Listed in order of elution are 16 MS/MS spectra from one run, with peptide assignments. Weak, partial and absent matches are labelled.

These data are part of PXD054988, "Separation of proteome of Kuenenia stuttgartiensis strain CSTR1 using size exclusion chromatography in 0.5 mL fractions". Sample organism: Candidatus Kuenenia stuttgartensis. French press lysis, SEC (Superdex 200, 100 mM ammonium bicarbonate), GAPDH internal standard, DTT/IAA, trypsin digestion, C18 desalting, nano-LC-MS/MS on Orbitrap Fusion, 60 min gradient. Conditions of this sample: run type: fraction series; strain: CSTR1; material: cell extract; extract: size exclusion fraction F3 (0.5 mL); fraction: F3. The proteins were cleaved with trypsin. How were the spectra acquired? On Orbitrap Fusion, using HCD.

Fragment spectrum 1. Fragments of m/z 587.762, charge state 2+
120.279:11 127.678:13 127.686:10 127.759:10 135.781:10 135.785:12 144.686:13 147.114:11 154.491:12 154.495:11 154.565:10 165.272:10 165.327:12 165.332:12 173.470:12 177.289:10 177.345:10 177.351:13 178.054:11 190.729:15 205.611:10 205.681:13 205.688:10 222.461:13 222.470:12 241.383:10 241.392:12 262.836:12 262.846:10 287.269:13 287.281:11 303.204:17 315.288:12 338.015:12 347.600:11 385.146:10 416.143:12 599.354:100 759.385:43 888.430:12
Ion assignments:
147.114 y1
303.204 y3
599.354 y6
759.385 y7
888.430 y8
416.143 b4
Candidates, best first:
1. GDNEC[Carbamidomethyl]PAQGVK (0.99)
Bond coverage: 5 of 10
Protein match: S-layer protein (KsCSTR_09970, A0A6G7GLF5)
Location: 1491-1501
Organism: Kuenenia stuttgartiensis

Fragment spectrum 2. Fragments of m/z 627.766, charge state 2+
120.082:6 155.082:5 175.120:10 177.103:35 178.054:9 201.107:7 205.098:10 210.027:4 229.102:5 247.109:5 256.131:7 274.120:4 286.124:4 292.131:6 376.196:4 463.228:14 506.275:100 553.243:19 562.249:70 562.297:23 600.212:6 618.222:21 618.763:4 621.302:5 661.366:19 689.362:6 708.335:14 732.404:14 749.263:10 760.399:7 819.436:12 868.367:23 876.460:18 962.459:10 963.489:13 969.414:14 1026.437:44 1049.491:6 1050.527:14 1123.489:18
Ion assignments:
175.120 y1
506.275 y4
621.302 y5
708.335 y6
868.367 y7
969.414 y8
1026.437 y9
1123.489 y10
562.249 y10^2
229.102 b2
286.124 b3
749.263 b7
553.243 y10-H2O^2
201.107 a2
618.763 p-H2O^2
155.082 PG internal
256.131 PGT internal
618.222 PGTC[Carbamidomethyl]SD internal
Candidates, best first:
1. MPGTC[Carbamidomethyl]SDPAYR (0.99)
Bond coverage: 8 of 10
Protein match: Formate--tetrahydrofolate ligase (ftsH, Q1PUK7)
Location: 562-572
Organism: Kuenenia stuttgartiensis

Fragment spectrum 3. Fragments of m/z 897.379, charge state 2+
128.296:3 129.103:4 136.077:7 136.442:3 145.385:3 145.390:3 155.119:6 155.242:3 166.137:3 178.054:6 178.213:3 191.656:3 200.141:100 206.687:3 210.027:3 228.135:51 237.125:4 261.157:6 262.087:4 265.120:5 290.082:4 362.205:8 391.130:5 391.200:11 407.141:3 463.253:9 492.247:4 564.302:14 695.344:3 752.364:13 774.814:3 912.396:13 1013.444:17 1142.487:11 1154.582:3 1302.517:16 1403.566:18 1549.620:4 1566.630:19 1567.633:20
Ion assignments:
261.157 y2
362.205 y3
463.253 y4
564.302 y5
695.344 y6
752.364 y7
912.396 y8
1013.444 y9
1142.487 y10
1302.517 y11
1403.566 y12
1566.630 y13
228.135 b2
391.200 b3
492.247 b4
129.103 y1-H2O
774.814 y13-H2O^2
200.141 a2
237.125 YT-CO internal
262.087 TC[Carbamidomethyl] internal
265.120 YT internal
290.082 C[Carbamidomethyl]E internal
391.130 TC[Carbamidomethyl]E internal
136.077 imm(Y)
1567.633 y13 isotope
Candidates, best first:
1. [Carbamidomethyl]-AVYTC[Carbamidomethyl]ETC[Carbamidomethyl]GMTTTNK (0.65)

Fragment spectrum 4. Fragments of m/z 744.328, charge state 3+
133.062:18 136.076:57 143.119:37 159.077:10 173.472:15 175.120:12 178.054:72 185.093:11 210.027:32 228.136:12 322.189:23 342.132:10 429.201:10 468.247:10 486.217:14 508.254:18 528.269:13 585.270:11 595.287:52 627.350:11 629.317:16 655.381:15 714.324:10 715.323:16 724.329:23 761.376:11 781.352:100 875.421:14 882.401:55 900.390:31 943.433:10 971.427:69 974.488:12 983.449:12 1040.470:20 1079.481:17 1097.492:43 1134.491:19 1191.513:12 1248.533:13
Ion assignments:
175.120 y1
322.189 y2
508.254 y4
595.287 y5
724.329 y6
781.352 y7
882.401 y8
983.449 y9
1040.470 y10
1097.492 y11
228.136 b2
714.324 b6
900.390 b8
971.427 b9
486.217 b9^2
1134.491 b10
1191.513 b11
1248.533 b12
1079.481 y11-H2O
143.119 a1
943.433 a9
159.077 GT internal
136.076 imm(Y)
Candidates, best first:
1. [Carbamidomethyl]-IGAYHDGEAYGGTTGESGEFR (0.55)
2. IGAYH[Carbamidomethyl]DGEAYGGTTGESGEFR (0.05)

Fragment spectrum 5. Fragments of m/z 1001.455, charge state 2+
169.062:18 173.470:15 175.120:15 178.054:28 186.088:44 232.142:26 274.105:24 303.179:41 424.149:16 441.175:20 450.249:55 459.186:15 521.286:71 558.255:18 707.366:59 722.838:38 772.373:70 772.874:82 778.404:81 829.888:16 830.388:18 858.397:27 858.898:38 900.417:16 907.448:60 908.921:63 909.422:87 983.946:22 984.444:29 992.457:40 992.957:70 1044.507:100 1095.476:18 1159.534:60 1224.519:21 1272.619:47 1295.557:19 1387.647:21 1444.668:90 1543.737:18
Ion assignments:
175.120 y1
232.142 y2
303.179 y3
450.249 y4
521.286 y5
707.366 y6
778.404 y7
907.448 y8
1044.507 y9
1159.534 y10
1272.619 y11
1387.647 y12
1444.668 y13
722.838 y13^2
1543.737 y14
772.373 y14^2
829.888 y15^2
858.397 y16^2
908.921 y17^2
186.088 b2
459.186 b5
558.255 b6
1095.476 b11
1224.519 b12
1295.557 b13
169.062 b2-NH3
441.175 b5-H2O
992.457 p-H2O^2
992.957 p-NH3^2
274.105 TGD internal
772.874 y14^2 isotope
830.388 y15^2 isotope
858.898 y16^2 isotope
909.422 y17^2 isotope
Candidates, best first:
1. GQTGDVGDLDHEAWAFAGR (0.99)
Bond coverage: 17 of 18

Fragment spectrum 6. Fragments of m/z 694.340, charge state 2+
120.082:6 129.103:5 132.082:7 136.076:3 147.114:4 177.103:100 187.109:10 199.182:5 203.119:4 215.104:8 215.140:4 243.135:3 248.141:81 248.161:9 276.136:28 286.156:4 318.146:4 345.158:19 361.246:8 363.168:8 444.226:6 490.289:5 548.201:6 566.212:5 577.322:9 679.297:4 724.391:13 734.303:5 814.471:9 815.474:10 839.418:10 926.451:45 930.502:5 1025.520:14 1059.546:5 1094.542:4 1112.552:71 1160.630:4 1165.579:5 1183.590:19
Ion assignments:
147.114 y1
248.161 y2
361.246 y3
490.289 y4
577.322 y5
724.391 y6
839.418 y7
926.451 y8
1025.520 y9
1112.552 y10
1183.590 y11
276.136 b2
363.168 b3
129.103 y1-H2O
1094.542 y10-H2O
1165.579 y11-H2O
345.158 b3-H2O
444.226 b4-H2O
177.103 a1
248.141 a2
187.109 SV internal
215.140 IT internal
243.135 EI internal
120.082 imm(F)
Candidates, best first:
1. [Carbamidomethyl]-FASVSDFSEITK (0.70)

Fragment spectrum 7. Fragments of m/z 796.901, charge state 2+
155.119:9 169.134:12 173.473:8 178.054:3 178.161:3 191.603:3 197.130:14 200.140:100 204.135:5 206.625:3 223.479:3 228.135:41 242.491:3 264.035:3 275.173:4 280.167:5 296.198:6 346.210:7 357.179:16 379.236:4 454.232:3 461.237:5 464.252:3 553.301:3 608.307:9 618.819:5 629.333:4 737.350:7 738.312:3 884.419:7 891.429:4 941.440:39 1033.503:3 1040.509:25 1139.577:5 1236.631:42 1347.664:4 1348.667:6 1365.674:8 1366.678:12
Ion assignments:
204.135 y2
275.173 y3
346.210 y4
461.237 y5
608.307 y6
737.350 y7
884.419 y8
941.440 y9
1040.509 y10
1139.577 y11
1236.631 y12
618.819 y12^2
1365.674 y13
228.135 b2
357.179 b3
454.232 b4
553.301 b5
1347.664 y13-H2O
200.140 a2
169.134 PV-CO internal
197.130 PV internal
296.198 PVV internal
629.333 PVVGFE internal
1348.667 y13-H2O isotope
1366.678 y13 isotope
Candidates, best first:
1. [Carbamidomethyl]-GIEPVVGFEFDAAGK (0.70)

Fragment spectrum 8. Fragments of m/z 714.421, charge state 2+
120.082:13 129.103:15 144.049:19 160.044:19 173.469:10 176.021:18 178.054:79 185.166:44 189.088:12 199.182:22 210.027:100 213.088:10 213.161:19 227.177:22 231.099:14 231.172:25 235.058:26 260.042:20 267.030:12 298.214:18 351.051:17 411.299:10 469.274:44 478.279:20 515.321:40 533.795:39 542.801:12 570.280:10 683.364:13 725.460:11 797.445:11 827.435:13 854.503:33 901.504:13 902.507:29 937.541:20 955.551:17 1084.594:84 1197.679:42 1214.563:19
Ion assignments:
231.172 y2
189.088 b2
515.321 b5
725.460 b7
854.503 b8
955.551 b9
478.279 b9^2
1084.594 b10
542.801 b10^2
1197.679 b11
213.161 y2-H2O
937.541 b9-H2O
469.274 b9-H2O^2
533.795 b10-H2O^2
570.280 PLETE internal
683.364 PLETEL internal
Candidates, best first:
1. TSVKVPLETELIV (0.99)
Bond coverage: 7 of 12
Protein match: Similar to the Rieske Protein II of bc1 complex (qcrB, Q1Q5P2)
Location: 161-173
Organism: Kuenenia stuttgartiensis

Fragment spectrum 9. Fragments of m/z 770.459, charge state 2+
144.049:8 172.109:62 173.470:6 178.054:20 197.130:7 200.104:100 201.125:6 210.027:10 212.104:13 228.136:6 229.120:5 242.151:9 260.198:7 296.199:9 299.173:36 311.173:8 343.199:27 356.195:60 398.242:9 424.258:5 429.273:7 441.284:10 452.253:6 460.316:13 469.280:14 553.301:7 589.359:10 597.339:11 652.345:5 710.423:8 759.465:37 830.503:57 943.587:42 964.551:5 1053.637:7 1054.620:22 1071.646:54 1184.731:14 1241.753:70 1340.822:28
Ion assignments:
260.198 y2
460.316 y4
589.359 y5
759.465 y7
830.503 y8
943.587 y9
1071.646 y10
1184.731 y11
1241.753 y12
1340.822 y13
200.104 b2
299.173 b3
356.195 b4
469.280 b5
597.339 b6
710.423 b7
1053.637 y10-H2O
1054.620 y10-NH3
172.109 a2
441.284 a5
201.125 TV internal
228.136 AVG internal
242.151 IQ internal
398.242 VGIQ internal
Candidates, best first:
1. [Carbamidomethyl]-AAVGIQIAGLETVIK (0.70)

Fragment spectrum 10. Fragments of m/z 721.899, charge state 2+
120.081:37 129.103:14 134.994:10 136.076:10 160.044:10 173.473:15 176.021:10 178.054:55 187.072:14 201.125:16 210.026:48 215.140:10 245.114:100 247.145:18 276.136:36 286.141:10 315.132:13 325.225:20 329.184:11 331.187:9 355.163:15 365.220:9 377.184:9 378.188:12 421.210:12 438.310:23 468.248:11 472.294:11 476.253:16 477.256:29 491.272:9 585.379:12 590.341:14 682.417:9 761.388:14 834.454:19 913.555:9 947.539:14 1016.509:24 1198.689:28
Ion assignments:
245.114 y2
682.417 y6
187.072 b2
286.141 b3
761.388 b7
1198.689 b11
355.163 b4-H2O
468.248 b5-H2O
325.225 PVK internal
329.184 SLQ internal
438.310 PVKI internal
472.294 FPVK internal
476.253 SLQF internal
120.081 imm(F)
Candidates, best first:
1. DAVSLQFPVKIPE (0.65)

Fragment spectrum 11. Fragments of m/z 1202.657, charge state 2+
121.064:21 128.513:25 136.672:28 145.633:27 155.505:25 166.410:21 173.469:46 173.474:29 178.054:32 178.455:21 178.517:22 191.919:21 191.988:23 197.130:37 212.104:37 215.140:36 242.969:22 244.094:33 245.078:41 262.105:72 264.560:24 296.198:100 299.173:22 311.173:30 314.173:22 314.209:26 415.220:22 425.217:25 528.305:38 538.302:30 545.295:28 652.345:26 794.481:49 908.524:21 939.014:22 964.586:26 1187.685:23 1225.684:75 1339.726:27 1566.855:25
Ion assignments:
262.105 y2
545.295 y5
1225.684 y11
1339.726 y12
1566.855 y14
939.014 y17^2
215.140 b2
314.209 b3
528.305 b5
244.094 y2-H2O
245.078 y2-NH3
197.130 b2-H2O
296.198 b3-H2O
212.104 PN internal
299.173 GLQ internal
311.173 PNV internal
314.173 VVD internal
415.220 TVVD internal
425.217 PNVN internal
538.302 PNVNL internal
652.345 PNVNLN internal
Candidates, best first:
1. ITVVDPNVNLNPNLKEVIGLQD (0.90)
Bond coverage: 8 of 21
Protein match: S-layer protein (KsCSTR_09970, A0A6G7GLF5)
Location: 219-240
Organism: Kuenenia stuttgartiensis

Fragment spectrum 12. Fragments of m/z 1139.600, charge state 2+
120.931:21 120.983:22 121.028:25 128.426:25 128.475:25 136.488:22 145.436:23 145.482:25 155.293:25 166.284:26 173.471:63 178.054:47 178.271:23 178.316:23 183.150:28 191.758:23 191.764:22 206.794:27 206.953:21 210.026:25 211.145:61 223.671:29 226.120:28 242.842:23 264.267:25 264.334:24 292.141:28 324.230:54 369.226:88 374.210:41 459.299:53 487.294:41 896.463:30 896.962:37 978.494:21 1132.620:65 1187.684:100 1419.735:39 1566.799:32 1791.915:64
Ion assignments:
369.226 y3
1132.620 y9
1419.735 y12
1566.799 y13
1791.915 y15
896.463 y15^2
211.145 b2
324.230 b3
487.294 b4
183.150 a2
459.299 a4
374.210 PLY internal
896.962 y15^2 isotope
Candidates, best first:
1. LPLYPQFGTEPNIYYIPPR (0.90)
Bond coverage: 7 of 18
Protein match: Nitrite oxidoreductase subunit B (narH, Q1PZD5)
Location: 291-309
Organism: Kuenenia stuttgartiensis

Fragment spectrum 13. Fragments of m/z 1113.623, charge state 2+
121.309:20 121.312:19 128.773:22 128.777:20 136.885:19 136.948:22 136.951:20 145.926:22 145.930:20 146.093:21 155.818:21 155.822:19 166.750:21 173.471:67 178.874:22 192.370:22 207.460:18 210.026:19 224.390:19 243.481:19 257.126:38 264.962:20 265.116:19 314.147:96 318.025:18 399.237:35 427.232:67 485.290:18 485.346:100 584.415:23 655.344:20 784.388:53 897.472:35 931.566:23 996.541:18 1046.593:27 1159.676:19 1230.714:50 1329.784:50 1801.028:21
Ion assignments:
485.346 y4
584.415 y5
931.566 y8
1046.593 y9
1159.676 y10
1230.714 y11
1329.784 y12
257.126 b2
314.147 b3
427.232 b4
655.344 b6
784.388 b7
897.472 b8
996.541 b9
399.237 a4
Candidates, best first:
1. [Carbamidomethyl]-AQGILDEIVALDAFEVPIKK (0.75)

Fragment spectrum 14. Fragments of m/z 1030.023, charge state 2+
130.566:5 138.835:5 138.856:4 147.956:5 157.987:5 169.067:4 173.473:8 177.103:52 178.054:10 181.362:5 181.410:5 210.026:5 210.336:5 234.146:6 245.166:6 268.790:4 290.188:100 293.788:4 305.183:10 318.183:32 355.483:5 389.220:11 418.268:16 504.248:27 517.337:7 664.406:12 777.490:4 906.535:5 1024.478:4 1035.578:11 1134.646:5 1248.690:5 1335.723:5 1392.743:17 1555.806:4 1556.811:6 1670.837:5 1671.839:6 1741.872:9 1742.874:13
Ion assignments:
234.146 y2
305.183 y3
418.268 y4
517.337 y5
664.406 y6
777.490 y7
906.535 y8
1035.578 y9
1134.646 y10
1248.690 y11
1335.723 y12
1392.743 y13
1555.806 y14
1670.837 y15
1741.872 y16
318.183 b2
389.220 b3
504.248 b4
1024.478 b9
177.103 a1
290.188 a2
1556.811 y14 isotope
1671.839 y15 isotope
1742.874 y16 isotope
Candidates, best first:
1. [Carbamidomethyl]-FIADYGSNVEEIFVLASK (0.70)

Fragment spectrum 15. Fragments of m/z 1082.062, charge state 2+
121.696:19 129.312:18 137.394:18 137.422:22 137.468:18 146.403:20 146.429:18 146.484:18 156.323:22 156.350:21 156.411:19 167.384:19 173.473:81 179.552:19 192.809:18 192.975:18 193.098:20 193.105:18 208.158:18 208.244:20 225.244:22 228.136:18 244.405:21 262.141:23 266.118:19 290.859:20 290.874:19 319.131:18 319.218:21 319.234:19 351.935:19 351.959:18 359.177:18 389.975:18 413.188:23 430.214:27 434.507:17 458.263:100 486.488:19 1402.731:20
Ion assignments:
262.141 y2
458.263 y4
1402.731 y13
228.136 b2
359.177 b3
430.214 b4
413.188 b4-NH3
Candidates, best first:
1. QVMAIFAGINGFLDDIPVDK (0.75)

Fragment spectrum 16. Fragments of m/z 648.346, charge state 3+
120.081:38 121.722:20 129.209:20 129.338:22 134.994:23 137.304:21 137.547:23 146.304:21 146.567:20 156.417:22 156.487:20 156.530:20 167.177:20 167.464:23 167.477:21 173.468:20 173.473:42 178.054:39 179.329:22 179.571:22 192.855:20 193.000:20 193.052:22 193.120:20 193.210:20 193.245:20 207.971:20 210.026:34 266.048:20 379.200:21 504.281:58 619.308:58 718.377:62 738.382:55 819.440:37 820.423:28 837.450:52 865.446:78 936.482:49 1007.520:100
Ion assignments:
504.281 y4
619.308 y5
718.377 y6
865.446 y7
936.482 y8
1007.520 y9
738.382 b7
837.450 b8
379.200 b4-NH3
819.440 b8-H2O
820.423 b8-NH3
120.081 imm(F)
Candidates, best first:
1. QPVAVENVVAAFVDSIER (0.90)
Bond coverage: 8 of 17
Protein match: Putative dehydratase OleE (oleE, Q1PXS0)
Location: 183-200
Organism: Kuenenia stuttgartiensis